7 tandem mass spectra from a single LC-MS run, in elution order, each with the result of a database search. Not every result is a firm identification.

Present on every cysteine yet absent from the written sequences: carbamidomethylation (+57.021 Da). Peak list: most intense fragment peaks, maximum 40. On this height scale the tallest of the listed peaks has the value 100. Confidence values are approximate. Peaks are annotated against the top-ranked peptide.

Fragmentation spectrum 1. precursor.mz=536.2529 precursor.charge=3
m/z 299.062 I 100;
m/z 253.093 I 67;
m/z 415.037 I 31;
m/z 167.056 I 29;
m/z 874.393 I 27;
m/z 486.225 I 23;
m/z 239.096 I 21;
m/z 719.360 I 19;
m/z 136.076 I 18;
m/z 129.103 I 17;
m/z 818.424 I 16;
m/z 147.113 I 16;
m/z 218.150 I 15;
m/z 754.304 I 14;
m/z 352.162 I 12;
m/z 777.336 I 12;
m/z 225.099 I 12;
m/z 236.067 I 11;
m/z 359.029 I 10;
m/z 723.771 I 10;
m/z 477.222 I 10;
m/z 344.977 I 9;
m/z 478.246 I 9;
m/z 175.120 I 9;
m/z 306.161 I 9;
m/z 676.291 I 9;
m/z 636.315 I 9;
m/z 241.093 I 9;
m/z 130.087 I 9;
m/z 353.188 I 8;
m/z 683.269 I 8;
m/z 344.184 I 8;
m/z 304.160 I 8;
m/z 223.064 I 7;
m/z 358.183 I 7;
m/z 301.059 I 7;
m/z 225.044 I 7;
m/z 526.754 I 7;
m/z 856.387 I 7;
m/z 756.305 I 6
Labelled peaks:
175.120 → y1+
304.160 → y2+
676.291 → y5+
777.336 → y6+
874.393 → y7+
486.225 → y8++
253.093 → b2+
478.246 → b4+
636.315 → b6+
856.387 → y7-H2O+
477.222 → y8-H2O++
358.183 → b7-H2O++
225.099 → a2+
353.188 → a3+
Leading candidate: DHKPSAPPTNEEER
Reliability: high
Modifications: none; Molecular formula: C66H103N21O26; Theoretical neutral mass: 1605.7383 Da; Precursor mass error: -0.9 ppm; Share of listed intensity explained: 34%; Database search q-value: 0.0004
Probably co-isolated: DHVSDEAVAK (2+), giving y1+ 147.113, y2+ 218.150, b3+ 352.162, b6+ 683.269, y7+ 719.360, b7+ 754.304, y8+ 818.424

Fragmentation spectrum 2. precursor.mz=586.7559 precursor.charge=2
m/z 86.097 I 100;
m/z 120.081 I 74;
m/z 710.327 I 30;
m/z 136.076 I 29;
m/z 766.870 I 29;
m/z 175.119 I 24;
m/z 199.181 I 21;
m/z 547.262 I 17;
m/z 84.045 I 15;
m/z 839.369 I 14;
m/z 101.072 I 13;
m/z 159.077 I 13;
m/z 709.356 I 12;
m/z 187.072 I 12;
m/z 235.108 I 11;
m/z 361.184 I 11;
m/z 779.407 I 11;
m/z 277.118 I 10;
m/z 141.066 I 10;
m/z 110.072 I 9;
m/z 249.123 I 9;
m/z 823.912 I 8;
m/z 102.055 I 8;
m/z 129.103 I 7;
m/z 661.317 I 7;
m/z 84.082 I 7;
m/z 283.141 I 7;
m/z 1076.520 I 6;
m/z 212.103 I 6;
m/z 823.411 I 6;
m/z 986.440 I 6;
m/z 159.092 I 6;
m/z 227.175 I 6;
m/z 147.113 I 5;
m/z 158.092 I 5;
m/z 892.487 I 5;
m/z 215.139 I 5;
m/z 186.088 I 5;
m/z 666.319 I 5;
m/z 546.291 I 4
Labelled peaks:
175.119 → y1+
361.184 → y3+
547.262 → y4+
710.327 → y5+
839.369 → y6+
986.440 → y7+
187.072 → b2+
158.092 → y1-NH3+
159.077 → a2+
249.123 → internal FE-CO
277.118 → internal FE
84.045 → imm E-H2O
102.055 → imm E
120.081 → imm F
136.076 → imm Y
159.092 → imm W
Leading candidate: ADFEYWGER
Reliability: high
Modifications: none; Molecular formula: C54H69N13O17; Theoretical neutral mass: 1171.4934 Da; Precursor mass error: +3.2 ppm; Share of listed intensity explained: 48%; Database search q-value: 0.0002

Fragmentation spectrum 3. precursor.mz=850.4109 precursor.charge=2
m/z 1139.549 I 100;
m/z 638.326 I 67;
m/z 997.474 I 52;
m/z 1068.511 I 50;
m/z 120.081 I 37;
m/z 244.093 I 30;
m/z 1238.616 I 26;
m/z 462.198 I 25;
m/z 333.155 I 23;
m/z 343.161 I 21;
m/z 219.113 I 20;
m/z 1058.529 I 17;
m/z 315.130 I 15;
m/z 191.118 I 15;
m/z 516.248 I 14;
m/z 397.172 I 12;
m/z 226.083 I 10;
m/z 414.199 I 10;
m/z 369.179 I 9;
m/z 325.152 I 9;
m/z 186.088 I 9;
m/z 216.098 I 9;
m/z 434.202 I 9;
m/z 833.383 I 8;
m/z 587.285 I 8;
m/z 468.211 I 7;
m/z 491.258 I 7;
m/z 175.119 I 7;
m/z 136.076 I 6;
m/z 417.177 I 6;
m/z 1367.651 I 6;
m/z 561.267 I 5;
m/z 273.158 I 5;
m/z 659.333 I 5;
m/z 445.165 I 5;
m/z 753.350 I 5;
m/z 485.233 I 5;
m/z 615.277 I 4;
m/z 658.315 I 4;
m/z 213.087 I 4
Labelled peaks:
175.119 → y1+
491.258 → y5+
638.326 → y6+
753.350 → y7+
997.474 → y9+
1068.511 → y10+
1139.549 → y11+
1238.616 → y12+
219.113 → b2+
333.155 → b3+
462.198 → b4+
561.267 → b5+
615.277 → b6-NH3+
833.383 → b8-NH3+
191.118 → a2+
434.202 → a4+
186.088 → internal AN
213.087 → internal PD
216.098 → internal NE-CO
226.083 → internal NE-H2O
244.093 → internal NE
315.130 → internal ANE
325.152 → internal NEV-H2O
343.161 → internal NEV
414.199 → internal ANEV
417.177 → internal PDFG
120.081 → imm F
Leading candidate: FANEVAAFPDFGTTGR
Reliability: high
Modifications: none; Molecular formula: C77H110N20O24; Theoretical neutral mass: 1698.8002 Da; Precursor mass error: +4.2 ppm; Share of listed intensity explained: 85%; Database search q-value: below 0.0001

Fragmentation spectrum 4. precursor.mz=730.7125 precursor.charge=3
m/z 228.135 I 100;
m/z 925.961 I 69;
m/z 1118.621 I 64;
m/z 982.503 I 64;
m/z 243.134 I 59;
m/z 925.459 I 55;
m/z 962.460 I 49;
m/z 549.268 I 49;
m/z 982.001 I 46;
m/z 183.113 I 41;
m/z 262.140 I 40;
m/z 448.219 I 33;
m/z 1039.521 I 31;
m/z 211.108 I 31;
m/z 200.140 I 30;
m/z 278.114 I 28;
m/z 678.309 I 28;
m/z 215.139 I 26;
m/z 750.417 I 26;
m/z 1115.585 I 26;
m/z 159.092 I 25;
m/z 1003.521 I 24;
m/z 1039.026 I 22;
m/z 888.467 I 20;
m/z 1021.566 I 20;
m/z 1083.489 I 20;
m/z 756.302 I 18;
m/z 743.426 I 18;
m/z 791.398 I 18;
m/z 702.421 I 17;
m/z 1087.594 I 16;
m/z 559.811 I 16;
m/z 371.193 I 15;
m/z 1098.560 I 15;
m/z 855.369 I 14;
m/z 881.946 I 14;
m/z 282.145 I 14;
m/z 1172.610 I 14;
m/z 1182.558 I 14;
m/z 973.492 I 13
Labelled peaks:
262.140 → y2+
448.219 → y3+
549.268 → y4+
678.309 → y5+
791.398 → y6+
962.460 → y8+
881.946 → y15++
925.459 → y16++
982.001 → y17++
1039.026 → y18++
228.135 → b2+
1115.585 → b10+
973.492 → y17-NH3++
211.108 → b2-NH3+
1098.560 → b10-NH3+
200.140 → a2+
1087.594 → a10+
215.139 → internal IE-CO
243.134 → internal IE
159.092 → imm W
925.961 → y16++ 13C
982.503 → y17++ 13C
1039.521 → y18++ 13C
Leading candidate: LNLSTRPEGFLGNIETWDK
Reliability: high
Modifications: none; Molecular formula: C98H152N26O31; Theoretical neutral mass: 2189.1117 Da; Precursor mass error: +1.8 ppm; Share of listed intensity explained: 69%; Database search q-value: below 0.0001

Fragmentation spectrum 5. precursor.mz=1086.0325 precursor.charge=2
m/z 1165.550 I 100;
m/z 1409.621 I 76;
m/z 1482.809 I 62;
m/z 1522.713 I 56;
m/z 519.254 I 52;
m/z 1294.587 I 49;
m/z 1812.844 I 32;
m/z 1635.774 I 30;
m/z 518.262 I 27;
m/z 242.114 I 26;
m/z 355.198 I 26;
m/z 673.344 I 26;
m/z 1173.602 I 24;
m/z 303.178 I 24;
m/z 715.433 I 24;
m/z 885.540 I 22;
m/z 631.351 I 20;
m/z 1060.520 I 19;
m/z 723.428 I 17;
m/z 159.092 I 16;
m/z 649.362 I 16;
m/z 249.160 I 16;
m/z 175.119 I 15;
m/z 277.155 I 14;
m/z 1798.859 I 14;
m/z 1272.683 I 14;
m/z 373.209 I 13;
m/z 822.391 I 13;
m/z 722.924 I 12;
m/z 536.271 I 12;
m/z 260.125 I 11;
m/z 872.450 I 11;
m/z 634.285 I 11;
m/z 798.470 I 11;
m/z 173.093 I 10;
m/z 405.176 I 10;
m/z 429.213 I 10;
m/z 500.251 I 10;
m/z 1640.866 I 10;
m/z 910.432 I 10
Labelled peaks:
175.119 → y1+
303.178 → y2+
519.254 → y4+
634.285 → y5+
910.432 → y7+
1165.550 → y10+
1294.587 → y11+
1409.621 → y12+
1522.713 → y13+
1635.774 → y14+
1798.859 → y15+
173.093 → b2+
260.125 → b3+
373.209 → b4+
536.271 → b5+
649.362 → b6+
242.114 → b3-H2O+
355.198 → b4-H2O+
518.262 → b5-H2O+
631.351 → b6-H2O+
249.160 → internal LY-CO
277.155 → internal LY
Leading candidate: TASLYLIDEPSAYLDSEQR
Reliability: high
Modifications: none; Molecular formula: C95H147N23O35; Theoretical neutral mass: 2170.0430 Da; Precursor mass error: +3.4 ppm; Share of listed intensity explained: 65%; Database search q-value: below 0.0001

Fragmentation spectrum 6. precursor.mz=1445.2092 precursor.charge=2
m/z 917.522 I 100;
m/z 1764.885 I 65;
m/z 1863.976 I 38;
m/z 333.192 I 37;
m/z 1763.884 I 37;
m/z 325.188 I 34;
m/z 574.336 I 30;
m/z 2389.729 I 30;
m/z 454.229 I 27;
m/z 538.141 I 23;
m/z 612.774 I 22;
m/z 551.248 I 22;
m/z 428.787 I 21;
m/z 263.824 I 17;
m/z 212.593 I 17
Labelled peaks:
333.192 → y2+
574.336 → y5+
917.522 → y8+
1763.884 → y16+
325.188 → internal PLN
454.229 → internal PLNE
1764.885 → y16+ 13C
Leading candidate: NMDPLNENVVGLMQNSTDPFVAGIWK
Reliability: low

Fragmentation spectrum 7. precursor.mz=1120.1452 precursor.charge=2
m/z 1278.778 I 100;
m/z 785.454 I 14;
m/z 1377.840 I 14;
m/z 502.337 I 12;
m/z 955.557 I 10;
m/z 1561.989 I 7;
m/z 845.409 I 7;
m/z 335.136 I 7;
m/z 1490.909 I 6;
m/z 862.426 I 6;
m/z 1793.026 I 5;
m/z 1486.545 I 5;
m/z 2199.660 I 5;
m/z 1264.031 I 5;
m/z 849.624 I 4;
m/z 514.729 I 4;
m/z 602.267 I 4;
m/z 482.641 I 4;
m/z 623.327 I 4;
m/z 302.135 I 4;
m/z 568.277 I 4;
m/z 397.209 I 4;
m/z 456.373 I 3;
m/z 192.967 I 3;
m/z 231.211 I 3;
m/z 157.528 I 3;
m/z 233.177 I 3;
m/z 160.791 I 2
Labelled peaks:
502.337 → y4+
785.454 → y7+
955.557 → y9+
1278.778 → y12+
1377.840 → y13+
1490.909 → y14+
1561.989 → y15+
335.136 → b3+
862.426 → b8+
845.409 → b8-NH3+
302.135 → internal TEA
397.209 → internal IPAD
Leading candidate: YNGITEALVPLLGIPADLITR
Reliability: fairly high
Modifications: none; Molecular formula: C103H171N25O30; Theoretical neutral mass: 2238.2624 Da; Precursor mass error: +6.0 ppm; Share of listed intensity explained: 75%; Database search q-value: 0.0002

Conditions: The runs appear to be proteomic (1 µg total) injections of what may be sand samples, possibly extracted with acetic acid. They fall into two groups (e1 and e2) with three runs each. The peptides result from digestion with trypsin. Fragmented by HCD.